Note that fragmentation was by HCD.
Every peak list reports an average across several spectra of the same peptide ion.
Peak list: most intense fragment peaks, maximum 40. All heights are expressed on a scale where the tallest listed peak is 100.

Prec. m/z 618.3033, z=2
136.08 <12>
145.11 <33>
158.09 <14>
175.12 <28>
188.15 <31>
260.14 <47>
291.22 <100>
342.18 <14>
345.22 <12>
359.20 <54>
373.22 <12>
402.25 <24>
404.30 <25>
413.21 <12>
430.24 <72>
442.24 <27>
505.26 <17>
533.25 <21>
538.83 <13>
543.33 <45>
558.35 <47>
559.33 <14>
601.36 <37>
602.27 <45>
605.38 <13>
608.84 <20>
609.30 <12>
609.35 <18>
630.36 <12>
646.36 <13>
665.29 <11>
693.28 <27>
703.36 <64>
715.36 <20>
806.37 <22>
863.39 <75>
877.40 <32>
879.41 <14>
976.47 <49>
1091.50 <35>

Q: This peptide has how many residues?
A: Residues: 9.

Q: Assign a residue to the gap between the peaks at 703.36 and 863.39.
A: The residue mass of cysteine (C) with carbamidomethylation is 160.03, which matches the gap of 160.03.

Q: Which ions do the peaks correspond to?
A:
* 145.11 = cleaved tag
* 158.09 = y1-NH3
* 175.12 = y1
* 260.14 = b1
* 342.18 = y3-NH3
* 345.22 = a2
* 359.20 = y3
* 373.22 = b2
* 413.21 = y4-NH3
* 430.24 = y4
* 505.26 = a3
* 533.25 = b3
* 543.33 = y5
* 609.30 = p-H2O 2+
* 665.29 = a4
* 693.28 = b4
* 703.36 = y6
* 806.37 = b5
* 863.39 = y7
* 877.40 = b6
* 976.47 = y8

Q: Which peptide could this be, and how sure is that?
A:
  (+144.10)-DIC(+57.02)C(+57.02)IAPSR (0.99)

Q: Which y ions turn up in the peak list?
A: y1, y3, y4, y5, y6, y7 and y8.

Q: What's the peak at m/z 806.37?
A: What appears at m/z 806.37 is b5, namely the first 5 residues (DICCI), charge 1+.

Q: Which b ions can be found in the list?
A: b1, b2, b3, b4, b5 and b6.